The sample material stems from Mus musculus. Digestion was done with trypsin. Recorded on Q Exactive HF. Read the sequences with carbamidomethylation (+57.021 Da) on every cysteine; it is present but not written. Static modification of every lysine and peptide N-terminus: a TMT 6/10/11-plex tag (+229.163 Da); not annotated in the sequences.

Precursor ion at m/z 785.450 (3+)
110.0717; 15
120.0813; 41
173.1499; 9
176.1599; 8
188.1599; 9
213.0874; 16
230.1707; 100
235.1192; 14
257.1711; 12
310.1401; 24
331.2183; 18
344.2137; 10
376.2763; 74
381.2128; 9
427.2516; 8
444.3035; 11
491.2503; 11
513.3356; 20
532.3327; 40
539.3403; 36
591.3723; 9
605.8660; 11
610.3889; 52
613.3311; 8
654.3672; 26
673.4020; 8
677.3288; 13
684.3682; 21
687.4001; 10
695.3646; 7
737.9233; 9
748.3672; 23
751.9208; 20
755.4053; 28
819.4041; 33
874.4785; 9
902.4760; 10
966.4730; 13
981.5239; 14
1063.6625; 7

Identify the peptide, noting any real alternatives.
TIFKDFYELEPHK (99%)

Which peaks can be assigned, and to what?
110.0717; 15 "Imm-H"
120.0813; 41 "Imm-F"
173.1499; 9 "n/a"
176.1599; 8 "n/a"
188.1599; 9 "n/a"
213.0874; 16 "n/a"
230.1707; 100 "intact tag"
235.1192; 14 "int PH"
257.1711; 12 "y2^2"
310.1401; 24 "n/a"
331.2183; 18 "b1"
344.2137; 10 "n/a"
376.2763; 74 "y1"
381.2128; 9 "n/a"
427.2516; 8 "n/a"
444.3035; 11 "b2"
491.2503; 11 "n/a"
513.3356; 20 "y2"
532.3327; 40 "b5^2"
539.3403; 36 "n/a"
591.3723; 9 "b3"
605.8660; 11 "b6^2"
610.3889; 52 "y3"
613.3311; 8 "n/a"
654.3672; 26 "n/a"
673.4020; 8 "n/a"
677.3288; 13 "n/a"
684.3682; 21 "n/a"
687.4001; 10 "b7^2"
695.3646; 7 "n/a"
737.9233; 9 "n/a"
748.3672; 23 "n/a"
751.9208; 20 "b8^2"
755.4053; 28 "n/a"
819.4041; 33 "n/a"
874.4785; 9 "n/a"
902.4760; 10 "n/a"
966.4730; 13 "n/a"
981.5239; 14 "b12-NH3^2"
1063.6625; 7 "b5"
Probably mixed in: NM[Oxidation]WAAFPPDVGGNVDYK (3+, m/z 785.74): b2 491.25; y2 539.34; y3 654.37; b3 677.33; b4 748.37; b5 819.40; b6 966.47